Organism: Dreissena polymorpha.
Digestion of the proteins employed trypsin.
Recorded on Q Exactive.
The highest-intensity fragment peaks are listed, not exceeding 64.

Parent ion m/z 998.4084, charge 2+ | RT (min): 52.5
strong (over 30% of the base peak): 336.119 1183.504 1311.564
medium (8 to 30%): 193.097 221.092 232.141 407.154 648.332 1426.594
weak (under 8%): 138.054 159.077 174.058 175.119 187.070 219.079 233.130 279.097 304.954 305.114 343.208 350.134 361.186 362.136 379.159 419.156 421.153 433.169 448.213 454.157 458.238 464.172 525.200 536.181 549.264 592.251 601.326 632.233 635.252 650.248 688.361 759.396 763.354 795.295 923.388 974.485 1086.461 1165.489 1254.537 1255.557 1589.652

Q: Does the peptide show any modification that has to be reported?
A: Yes - carbamidomethylation on C11.

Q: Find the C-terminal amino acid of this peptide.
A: Arginine, symbol R.

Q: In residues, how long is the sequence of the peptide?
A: 18 residues.

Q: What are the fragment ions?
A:
1183.504 y10
336.119 b3
1311.564 y12
1426.594 y13
648.332 y6
193.097 a2
407.154 b4
232.141 y2
221.092 b2
549.264 y5
923.388 y8
175.119 y1
1254.537 y11
1589.652 y14
448.213 y4
279.097 int(YD)
350.134 int(YDA)
536.181 int(PYC[Carbamidomethyl]D)
379.159 a4
763.354 y7
1165.489 y10-18
187.070 int(DA)
1086.461 y9
635.252 int(PYC[Carbamidomethyl]DV)
421.153 int(PYC[Carbamidomethyl])
795.295 b8-18
592.251 y10^2
159.077 int(DA-28)
361.186 y3

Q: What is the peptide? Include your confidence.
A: GYDAYDGAPYC[Carbamidomethyl]DVTSEGR (prob. 99%)

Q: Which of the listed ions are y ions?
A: y1, y2, y3, y4, y5, y6, y7, y8, y9, y10, y11, y12, y13 and y14.

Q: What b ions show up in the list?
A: b2, b3 and b4.

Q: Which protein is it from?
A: Uncharacterized protein (DPMN_107829, A0A9D4K7L8), residues 127 to 144 (other genes whose proteins hold it: 1).

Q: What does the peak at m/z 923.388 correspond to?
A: Ion: y8. m/z: 923.388. Corresponds to the last 8 residues (CDVTSEGR), charge 1+.